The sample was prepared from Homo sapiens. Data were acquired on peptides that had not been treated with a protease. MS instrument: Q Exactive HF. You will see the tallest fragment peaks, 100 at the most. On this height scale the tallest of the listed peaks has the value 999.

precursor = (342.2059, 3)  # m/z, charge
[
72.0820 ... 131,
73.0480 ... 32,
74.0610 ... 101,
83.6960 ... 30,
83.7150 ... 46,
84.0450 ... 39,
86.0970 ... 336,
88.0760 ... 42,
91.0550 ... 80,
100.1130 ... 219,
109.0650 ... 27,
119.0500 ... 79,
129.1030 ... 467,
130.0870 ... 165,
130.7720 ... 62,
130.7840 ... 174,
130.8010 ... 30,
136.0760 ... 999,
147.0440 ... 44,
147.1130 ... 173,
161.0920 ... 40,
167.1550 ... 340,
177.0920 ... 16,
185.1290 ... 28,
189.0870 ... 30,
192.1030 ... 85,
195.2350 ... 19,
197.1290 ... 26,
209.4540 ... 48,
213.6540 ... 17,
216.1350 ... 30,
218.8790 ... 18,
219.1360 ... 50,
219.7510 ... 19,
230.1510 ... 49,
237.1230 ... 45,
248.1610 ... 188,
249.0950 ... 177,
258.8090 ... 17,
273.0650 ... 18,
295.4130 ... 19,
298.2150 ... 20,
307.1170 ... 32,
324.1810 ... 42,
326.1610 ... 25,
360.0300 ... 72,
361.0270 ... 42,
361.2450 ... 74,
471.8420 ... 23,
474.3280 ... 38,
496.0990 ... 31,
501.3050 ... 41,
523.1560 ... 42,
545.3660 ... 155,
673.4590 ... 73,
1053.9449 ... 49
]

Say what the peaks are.
y1 +K at 147.1130, y1++ at 74.0610, y2 +T at 248.1610, y3 +I at 361.2450, y4 +L at 474.3280, y5 +A at 545.3660, y6 +K at 673.4590, y1-H2O at 129.1030, y1-NH3 at 130.0870, y2-H2O at 230.1510, a2 at 237.1230, internal TS-CO at 161.0920, internal AL at 185.1290, internal TS at 189.0870, internal SK at 216.1350, internal ALI at 298.2150, L/I immonium at 86.0970, Y immonium at 136.0760

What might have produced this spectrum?
YTSKALITK
Match confidence: near certain
Next best: none in contention